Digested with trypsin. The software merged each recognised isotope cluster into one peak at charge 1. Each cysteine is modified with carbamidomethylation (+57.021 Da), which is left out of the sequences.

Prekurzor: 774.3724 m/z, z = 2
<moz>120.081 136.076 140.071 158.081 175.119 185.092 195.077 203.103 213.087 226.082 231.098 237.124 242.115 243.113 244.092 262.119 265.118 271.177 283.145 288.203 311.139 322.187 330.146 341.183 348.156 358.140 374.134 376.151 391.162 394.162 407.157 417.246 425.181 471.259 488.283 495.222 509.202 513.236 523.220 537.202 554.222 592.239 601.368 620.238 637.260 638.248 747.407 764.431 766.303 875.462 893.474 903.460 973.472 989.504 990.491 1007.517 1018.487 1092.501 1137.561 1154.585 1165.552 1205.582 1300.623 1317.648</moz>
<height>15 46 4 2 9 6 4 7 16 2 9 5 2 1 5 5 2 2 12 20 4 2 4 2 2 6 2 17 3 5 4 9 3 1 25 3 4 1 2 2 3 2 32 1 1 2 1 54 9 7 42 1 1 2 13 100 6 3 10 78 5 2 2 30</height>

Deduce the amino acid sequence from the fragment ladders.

Precursor m/z 774.3724 at 2+ works out to 1546.730 Da neutral mass.

y series, read from the C-terminus, starting from water plus a proton (19.018):
y1 175.119: +156.101 = R
y2 288.203: +113.084 = L/I
y3 417.246: +129.043 = E
y4 488.283: +71.037 = A
y5 601.368: +113.085 = L/I
y6 764.431: +163.063 = Y
y7 893.474: +129.043 = E
y8 1007.517: +114.043 = N
y9 1154.585: +147.068 = F
y10 1317.648: +163.063 = Y
What is left from the last y ion to MH+: 230.09 = a gap (could be E + T, or M + V, in either order)

The b series goes from the N-terminus, and its starting value is a proton (1.007):
b2 231.098: +230.091 = a gap (could be E + T, or M + V, in either order)
b3 394.162: +163.064 = Y

That gives {230.091}YFNEYLAELR; these steps do not settle the rest. Leu and Ile weigh the same, so both are written L.

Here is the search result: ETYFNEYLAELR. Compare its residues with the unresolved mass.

ET weighs 230.090, for the gap of 230.091.
Total: 1546.730 Da calculated, 1546.730 Da from the precursor.

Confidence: 0.99
Identified fragments:
imm F: 120.081
imm Y: 136.076
y1: 175.119
a2: 203.103
b2-H2O: 213.087
NE-H2O internal: 226.082
b2: 231.098
TY-CO internal: 237.124
NE internal: 244.092
FN internal: 262.119
TY internal: 265.118
y2-NH3: 271.177
YF-CO internal: 283.145
y2: 288.203
YF internal: 311.139
b3-H2O: 376.151
FNE internal: 391.162
b3: 394.162
NEY internal: 407.157
y3: 417.246
YFN internal: 425.181
y4-NH3: 471.259
y4: 488.283
b4-H2O: 523.220
YFNE internal: 554.222
y5: 601.368
b5-H2O: 637.260
b5-NH3: 638.248
y6-NH3: 747.407
y6: 764.431
b6-H2O: 766.303
y7-H2O: 875.462
y7: 893.474
y8-H2O: 989.504
y8-NH3: 990.491
y8: 1007.517
y9-NH3: 1137.561
y9: 1154.585
y10-NH3: 1300.623
y10: 1317.648